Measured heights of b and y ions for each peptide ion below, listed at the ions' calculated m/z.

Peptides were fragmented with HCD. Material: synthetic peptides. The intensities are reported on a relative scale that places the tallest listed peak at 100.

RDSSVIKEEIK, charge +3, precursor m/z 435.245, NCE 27
147.113|36 [y1]
260.197|53 [y2]
272.135|4 [b2]
273.138|2 [b5++]
323.692|14 [y5++]
359.167|3 [b3]
380.234|19 [y6++]
389.239|5 [y3]
429.768|3 [y7++]
446.199|50 [b4]
458.248|20 [b8++]
516.800|4 [y9++]
518.282|41 [y4]
522.770|75 [b9++]
545.268|100 [b5]
579.312|12 [b10++]
646.377|55 [y5]
658.352|64 [b6]
759.461|20 [y6]
786.447|6 [b7]
1044.532|1 [b9]

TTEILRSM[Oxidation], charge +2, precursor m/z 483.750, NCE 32
166.053|3 [y1]
203.103|47 [b2]
253.085|8 [y2]
332.145|11 [b3]
401.227|3 [b7++]
409.186|22 [y3]
445.229|4 [b4]
522.270|67 [y4]
635.354|62 [y5]
764.397|100 [y6]
801.446|8 [b7]
865.445|7 [y7]

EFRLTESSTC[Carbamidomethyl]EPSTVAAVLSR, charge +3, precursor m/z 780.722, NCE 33
175.119|11 [y1]
262.151|5 [y2]
375.235|10 [y3]
432.217|2 [b7++]
433.219|2 [b3]
474.303|9 [y4]
500.793|10 [y10++]
545.341|19 [y5]
616.378|47 [y6]
647.351|5 [b5]
715.446|24 [y7]
776.394|11 [b6]
816.494|18 [y8]
863.426|11 [b7]
903.526|20 [y9]
950.458|11 [b8]
1000.579|100 [y10]
1051.505|17 [b9]
1129.621|11 [y11]
1211.536|8 [b10]
1289.652|2 [y12]
1340.579|24 [b11]

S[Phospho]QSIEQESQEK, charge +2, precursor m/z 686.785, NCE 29
147.113|12 [y1]
276.155|7 [y2]
296.064|26 [b2]
383.096|12 [b3]
404.214|5 [y3]
491.246|26 [y4]
620.289|40 [y5]
748.347|38 [y6]
877.390|100 [y7]
990.474|56 [y8]
1077.506|52 [y9]

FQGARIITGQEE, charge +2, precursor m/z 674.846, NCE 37
148.060|91 [y1]
276.134|40 [b2]
277.103|14 [y2]
333.156|10 [b3]
444.259|9 [b8++]
560.294|47 [b5]
673.378|29 [b6]
786.462|39 [b7]
887.510|26 [b8]
944.531|49 [b9]
1016.537|10 [y9]
1072.590|56 [b10]
1073.559|100 [y10]
1201.617|13 [y11]

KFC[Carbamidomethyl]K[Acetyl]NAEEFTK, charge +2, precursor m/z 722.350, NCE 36
147.113|72 [y1]
248.160|100 [y2]
276.171|17 [b2]
360.679|4 [b5++]
395.229|52 [y3]
396.197|17 [b6++]
436.201|13 [b3]
460.718|4 [b7++]
524.271|37 [y4]
584.769|4 [y9++]
606.307|22 [b4]
653.314|22 [y5]
720.350|17 [b5]
724.351|28 [y6]
791.387|30 [b6]
838.394|46 [y7]
920.429|43 [b7]
1008.500|30 [y8]
1049.472|61 [b8]
1168.530|54 [y9]
1196.541|15 [b9]
1297.588|11 [b10]
1315.599|30 [y10]

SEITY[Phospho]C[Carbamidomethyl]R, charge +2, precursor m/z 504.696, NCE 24
175.119|1 [y1]
217.082|69 [b2]
330.166|12 [b3]
335.150|7 [y2]
340.117|6 [y4++]
396.659|61 [y5++]
431.214|4 [b4]
461.180|2 [y6++]
578.179|26 [y3]
679.227|100 [y4]
792.311|82 [y5]

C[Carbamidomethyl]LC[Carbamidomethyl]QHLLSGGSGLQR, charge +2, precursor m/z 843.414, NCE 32
175.119|16 [y1]
274.122|29 [b2]
434.153|26 [b3]
473.283|4 [y4]
560.315|3 [y5]
562.211|10 [b4]
562.812|12 [y11++]
617.337|9 [y6]
674.358|31 [y7]
699.270|30 [b5]
706.857|12 [y13++]
761.390|85 [y8]
763.399|5 [y14++]
812.354|37 [b6]
874.474|100 [y9]
925.438|18 [b7]
987.558|79 [y10]
1124.617|52 [y11]
1252.676|16 [y12]
1412.706|16 [y13]

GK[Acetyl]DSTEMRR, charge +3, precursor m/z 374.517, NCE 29
175.119|9 [y1]
228.134|10 [b2]
231.634|13 [y3++]
343.161|1 [b3]
346.679|4 [y5++]
390.195|54 [y6++]
430.193|2 [b4]
447.709|100 [y7++]
462.261|2 [y3]
532.761|2 [y8++]

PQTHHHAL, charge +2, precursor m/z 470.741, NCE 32
132.102|16 [y1]
203.139|26 [y2]
226.119|100 [b2]
327.166|17 [b3]
340.198|97 [y3]
369.675|98 [b6++]
405.194|50 [b7++]
464.225|28 [b4]
477.257|51 [y4]
601.284|71 [b5]
614.316|14 [y5]
715.363|62 [y6]
843.422|27 [y7]

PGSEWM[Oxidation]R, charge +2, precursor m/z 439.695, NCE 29
155.081|38 [b2]
175.119|45 [y1]
242.114|13 [b3]
322.154|5 [y2]
371.156|9 [b4]
508.234|21 [y3]
637.276|12 [y4]
724.308|36 [y5]
781.330|100 [y6]

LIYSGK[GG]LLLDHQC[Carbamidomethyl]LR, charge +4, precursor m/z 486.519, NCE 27
175.119|4 [y1]
227.175|33 [b2]
288.203|1 [y2]
357.179|14 [y5++]
388.719|2 [b6++]
390.239|2 [b3]
414.693|11 [y6++]
448.234|6 [y3]
470.594|4 [y10+++]
471.235|27 [y7++]
489.601|7 [y11+++]
518.612|15 [y12+++]
527.777|41 [y8++]
572.966|100 [y13+++]
576.292|12 [y4]
584.319|43 [y9++]
610.661|11 [y14+++]
705.388|10 [y10++]
713.351|7 [y5]
733.898|38 [y11++]
776.430|7 [b6]
777.414|54 [y12++]
828.378|9 [y6]
858.946|7 [y13++]
889.514|2 [b7]
941.462|5 [y7]
1054.546|3 [y8]
1167.630|2 [y9]

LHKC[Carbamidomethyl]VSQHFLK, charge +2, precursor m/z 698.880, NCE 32
147.113|10 [y1]
251.150|100 [b2]
260.197|11 [y2]
379.245|5 [b3]
407.265|11 [y3]
495.751|13 [b8++]
509.761|3 [y8++]
539.276|6 [b4]
544.324|10 [y4]
569.285|29 [b9++]
573.808|18 [y9++]
625.827|10 [b10++]
638.344|4 [b5]
642.338|38 [y10++]
672.383|2 [y5]
725.376|2 [b6]
853.435|3 [b7]
858.483|11 [y7]
990.494|5 [b8]
1018.514|52 [y8]
1137.562|5 [b9]
1146.609|58 [y9]